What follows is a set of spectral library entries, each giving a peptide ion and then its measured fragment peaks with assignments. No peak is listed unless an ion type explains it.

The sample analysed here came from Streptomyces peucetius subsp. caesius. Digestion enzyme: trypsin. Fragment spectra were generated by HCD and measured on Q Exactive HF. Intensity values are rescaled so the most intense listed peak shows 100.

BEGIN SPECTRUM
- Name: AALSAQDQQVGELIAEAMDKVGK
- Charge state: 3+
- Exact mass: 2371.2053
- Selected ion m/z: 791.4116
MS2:
173.128		12 <internal LS-CO>
183.113		21 <internal LS-H2O>
185.129		35 <internal AL>
187.071		15 <internal GE>
200.103		11 <internal AQ>
201.124		31 <internal LS>
204.135		45 <y_2>
244.093		26 <internal QD>
254.150		21 <internal ALS-H2O>
256.165		50 <b_3>
272.124		13 <internal AEA>
272.160		16 <internal ALS>
300.155		21 <internal GEL>
303.202		21 <y_3>
325.187		21 <b_4-H2O>
343.200		28 <b_4>
372.151		41 <internal QDQ>
402.161		11 <internal SAQD>
431.299		45 <y_4>
546.331		28 <y_5>
677.365		34 <y_6>
680.862		12 <y_13²⁺>
730.383		14 <y_14²⁺>
748.402		46 <y_7>
849.934		12 <y_16-NH3²⁺>
858.441		14 <y_16²⁺>
859.428		11 <y_8-H2O>
877.446		42 <y_8>
913.434		11 <b_9>
915.955		17 <y_17²⁺>
948.483		100 <y_9>
971.490		19 <y_18-NH3²⁺>
1061.565		46 <y_10>
1174.660		28 <y_11>
1198.574		11 <b_12>
1342.684		11 <y_13-H2O>
1360.712		81 <y_13>
1459.780		32 <y_14>
END SPECTRUM
Estimated probability: 98%

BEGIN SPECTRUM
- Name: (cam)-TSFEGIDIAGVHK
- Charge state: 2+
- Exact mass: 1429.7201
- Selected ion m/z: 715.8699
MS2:
101.071		13 <internal AG-CO>
110.072		28 <Imm-H>
120.081		100 <Imm-F>
129.066		6 <internal AG>
129.102		21 <y_1-H2O>
130.086		7 <y_1-NH3>
131.082		42 <a_1>
143.118		9 <internal GI-CO>
147.113		9 <y_1>
171.113		6 <internal GI>
218.114		28 <a_2>
228.098		41 <b_2-H2O>
246.109		35 <b_2>
249.124		9 <internal FE-CO>
266.161		25 <y_2-H2O>
277.119		16 <internal FE>
284.172		38 <y_2>
334.140		13 <internal FEG>
365.190		6 <internal AGVH>
375.167		8 <b_3-H2O>
440.263		19 <y_4>
511.300		20 <y_5>
624.387		18 <y_6>
739.408		23 <y_7>
852.493		9 <y_8>
909.516		38 <y_9>
1020.555		10 <y_10-H2O>
1038.555		24 <y_10>
1185.625		30 <y_11>
1272.658		13 <y_12>
END SPECTRUM
Estimated probability: 85%